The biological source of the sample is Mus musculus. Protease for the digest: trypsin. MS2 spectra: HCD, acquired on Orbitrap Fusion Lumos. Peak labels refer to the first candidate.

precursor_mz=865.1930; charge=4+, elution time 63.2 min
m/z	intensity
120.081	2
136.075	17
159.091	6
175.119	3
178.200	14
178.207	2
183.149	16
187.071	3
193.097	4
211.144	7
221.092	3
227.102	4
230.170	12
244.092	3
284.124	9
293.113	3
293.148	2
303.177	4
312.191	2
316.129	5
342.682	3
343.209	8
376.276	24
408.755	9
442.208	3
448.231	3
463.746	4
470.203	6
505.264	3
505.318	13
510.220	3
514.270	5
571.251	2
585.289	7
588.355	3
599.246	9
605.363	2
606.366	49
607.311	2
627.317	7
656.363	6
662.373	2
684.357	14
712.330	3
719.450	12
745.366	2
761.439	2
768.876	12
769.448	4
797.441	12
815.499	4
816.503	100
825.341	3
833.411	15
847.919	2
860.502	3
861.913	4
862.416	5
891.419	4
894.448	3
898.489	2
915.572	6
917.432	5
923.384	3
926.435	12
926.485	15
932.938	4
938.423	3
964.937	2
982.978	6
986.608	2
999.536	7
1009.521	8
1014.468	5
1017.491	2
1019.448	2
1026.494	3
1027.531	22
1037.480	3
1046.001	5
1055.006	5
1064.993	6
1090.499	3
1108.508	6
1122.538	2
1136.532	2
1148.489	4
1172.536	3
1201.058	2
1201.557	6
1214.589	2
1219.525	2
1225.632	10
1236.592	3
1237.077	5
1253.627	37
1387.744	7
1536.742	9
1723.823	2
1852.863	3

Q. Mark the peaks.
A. 376.276 (y1) | 505.318 (y2) | 606.366 (y3) | 719.450 (y4) | 816.503 (y5) | 408.755 (y5^2) | 915.572 (y6) | 986.608 (y7) | 448.231 (b3) | 585.289 (b4) | 293.148 (b4^2) | 684.357 (b5) | 342.682 (b5^2) | 797.441 (b6) | 926.485 (b7) | 463.746 (b7^2) | 1027.531 (b8) | 514.270 (b8^2) | 1253.627 (b10) | 627.317 (b10^2) | 1536.742 (b13) | 768.876 (b13^2) | 861.913 (b14^2) | 926.435 (b15^2) | 982.978 (b16^2) | 1026.494 (b17^2) | 1055.006 (b18^2) | 1136.532 (b19^2) | 1201.058 (b20^2) | 588.355 (y3-H2O) | 1009.521 (b8-H2O) | 505.264 (b8-H2O^2) | 917.432 (b15-H2O^2) | 1017.491 (b17-H2O^2) | 1046.001 (b18-H2O^2) | 656.363 (a5) | 769.448 (a6) | 898.489 (a7) | 999.536 (a8) | 1225.632 (a10) | 183.149 (int PI-CO) | 187.071 (int GE) | 193.097 (int GY-CO) | 211.144 (int PI) | 221.092 (int GY) | 227.102 (int PE) | 284.124 (int EPG) | 293.113 (int YE) | 312.191 (int PIT) | 316.129 (int EW) | 470.203 (int PGEW) | 510.220 (int PEPGE) | 599.246 (int PGEWE) | 712.330 (int PGEWEL) | 136.075 (imm(Y)) | 159.091 (imm(W)) | 230.170 (whole tag) | 862.416 (b14^2 isotope) | 1201.557 (b20^2 isotope)

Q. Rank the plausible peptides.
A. RYQHVIETPEPGEWELSGYEAAVPITEK(+229.16) (0.99)

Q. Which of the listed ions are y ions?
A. y1, y2, y3, y4, y5, y6 and y7.

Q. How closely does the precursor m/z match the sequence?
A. Calculation gives m/z 865.1924, hence an error of +0.7 ppm.